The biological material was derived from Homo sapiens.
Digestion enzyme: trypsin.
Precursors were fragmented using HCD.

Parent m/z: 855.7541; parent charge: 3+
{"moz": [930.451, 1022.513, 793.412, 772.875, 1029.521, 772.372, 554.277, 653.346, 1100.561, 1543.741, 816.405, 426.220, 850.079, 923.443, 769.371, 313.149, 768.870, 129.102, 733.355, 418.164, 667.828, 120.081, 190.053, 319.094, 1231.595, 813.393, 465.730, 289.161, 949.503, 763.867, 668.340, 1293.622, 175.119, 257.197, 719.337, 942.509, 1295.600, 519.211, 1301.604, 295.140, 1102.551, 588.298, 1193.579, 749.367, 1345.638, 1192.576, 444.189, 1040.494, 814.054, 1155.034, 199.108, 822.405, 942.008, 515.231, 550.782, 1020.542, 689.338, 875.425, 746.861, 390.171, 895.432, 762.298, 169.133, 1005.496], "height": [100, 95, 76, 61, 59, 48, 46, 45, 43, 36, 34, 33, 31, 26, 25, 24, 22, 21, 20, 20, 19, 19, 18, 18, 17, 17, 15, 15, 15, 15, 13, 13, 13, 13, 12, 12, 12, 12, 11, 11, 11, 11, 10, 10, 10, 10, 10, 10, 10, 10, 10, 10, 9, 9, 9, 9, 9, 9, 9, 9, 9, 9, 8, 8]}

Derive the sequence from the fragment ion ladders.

Precursor m/z 855.7541 at 3+ works out to 2564.240 Da neutral mass.

y-ion series, C-terminus onward, starting at 19.018 (water plus a proton):
y1 175.119: +156.101 = R
y2 289.161: +114.042 = N
y3 426.220: +137.059 = H
y4 554.277: +128.057 = Q
y5 653.346: +99.069 = V
y6 816.405: +163.059 = Y
y7 930.451: +114.046 = N
y8 1029.521: +99.070 = V
y9 1100.561: +71.040 = A
y10 1231.595: +131.034 = M
y11 1345.638: +114.043 = N
y13 1543.741: +198.103 = possibly P + T
Taking the last y ion from MH+ leaves 1021.51 = a stretch of undetermined residues

Series: b; read from: N-terminus; start: a proton (1.007):
b2 257.197: +256.190 = possibly K + K
b? 588.298: +331.101 = a stretch of undetermined residues
b? 689.338: +101.040 = T
b? 923.443: +234.105 = possibly A + Y, or F + S, or H + P
b? 1022.513: +99.070 = V

That gives [256.190 Da][331.101 Da]T[234.105 Da]V[198.103 Da]NMAVNYVQHNR; these steps do not settle the rest.

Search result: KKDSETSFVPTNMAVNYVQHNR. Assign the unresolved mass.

256.190 Da is KK, whose residues add up to 256.190.
331.101 Da is DSE, whose residues add up to 331.102.
234.105 Da is SF, whose residues add up to 234.100.
198.103 Da is PT, whose residues add up to 198.100.
Total: 2564.244 Da calculated, 2564.240 Da from the precursor.

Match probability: 0.99
Labelled peaks:
m/z 175.119: y1
m/z 289.161: y2
m/z 426.220: y3
m/z 554.277: y4
m/z 653.346: y5
m/z 816.405: y6
m/z 930.451: y7
m/z 465.730: y7 2+
m/z 1029.521: y8
m/z 1100.561: y9
m/z 550.782: y9 2+
m/z 1231.595: y10
m/z 1345.638: y11
m/z 1543.741: y13
m/z 772.372: y13 2+
m/z 1155.034: y20 2+
m/z 257.197: b2
m/z 129.102: b2 2+
m/z 588.298: b5
m/z 689.338: b6
m/z 923.443: b8
m/z 1022.513: b9
m/z 667.828: b12 2+
m/z 733.355: b13 2+
m/z 768.870: b14 2+
m/z 875.425: b16 2+
m/z 763.867: y13-NH3 2+
m/z 813.393: y14-NH3 2+
m/z 850.079: parent-NH3 3+
m/z 199.108: int PT
m/z 295.140: int PTN-H2O
m/z 313.149: int PTN
m/z 444.189: int PTNM
m/z 515.231: int PTNMA
m/z 120.081: imm(F)
m/z 769.371: b14 2+ isotope
m/z 772.875: y13 2+ isotope